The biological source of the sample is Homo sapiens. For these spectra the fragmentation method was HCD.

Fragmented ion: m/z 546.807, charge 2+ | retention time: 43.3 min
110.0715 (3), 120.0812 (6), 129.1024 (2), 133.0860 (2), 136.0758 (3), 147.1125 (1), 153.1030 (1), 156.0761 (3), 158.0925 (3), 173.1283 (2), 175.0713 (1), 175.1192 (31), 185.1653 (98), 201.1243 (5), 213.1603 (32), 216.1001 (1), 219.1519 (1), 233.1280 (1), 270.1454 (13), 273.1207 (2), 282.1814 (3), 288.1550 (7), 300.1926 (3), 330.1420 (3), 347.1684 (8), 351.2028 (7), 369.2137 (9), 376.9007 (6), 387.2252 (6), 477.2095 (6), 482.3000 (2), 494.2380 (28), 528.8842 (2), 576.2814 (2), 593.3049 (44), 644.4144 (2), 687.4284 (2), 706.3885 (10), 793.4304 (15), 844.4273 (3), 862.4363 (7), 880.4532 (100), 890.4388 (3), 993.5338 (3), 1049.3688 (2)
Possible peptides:
1) VISSIVFGDR | 99%
Modifications: none
Elemental formula: C49H81N13O15
Monoisotopic mass: 1091.5975 Da
Matched intensity: 85%
Neutral mass: 1091.599 Da
Residues whose order the peaks leave open: G8-D9
Assignments:
110.0715 3 ?
120.0812 6 immonium F
129.1024 2 ?
133.0860 2 ?
136.0758 3 ?
147.1125 1 ?
153.1030 1 ?
156.0761 3 ?
158.0925 3 y(1)-NH3
173.1283 2 internal IS-CO
175.0713 1 internal SS
175.1192 31 y(1)
185.1653 98 a(2)
201.1243 5 internal IS
213.1603 32 b(2)
216.1001 1 ?
219.1519 1 ?
233.1280 1 ?
270.1454 13 ?
273.1207 2 y(2)-NH3
282.1814 3 b(3)-H2O
288.1550 7 y(5)-H2O++
300.1926 3 b(3)
330.1420 3 y(3)-NH3
347.1684 8 y(3)
351.2028 7 ?
369.2137 9 b(4)-H2O
376.9007 6 ?
387.2252 6 b(4)
477.2095 6 y(4)-NH3
482.3000 2 b(5)-H2O
494.2380 28 y(4)
528.8842 2 ?
576.2814 2 y(5)-NH3
593.3049 44 y(5)
644.4144 2 ?
687.4284 2 ?
706.3885 10 y(6)
793.4304 15 ?
844.4273 3 ?
862.4363 7 y(8)-H2O
880.4532 100 y(8)
890.4388 3 ?
993.5338 3 y(9)
1049.3688 2 ?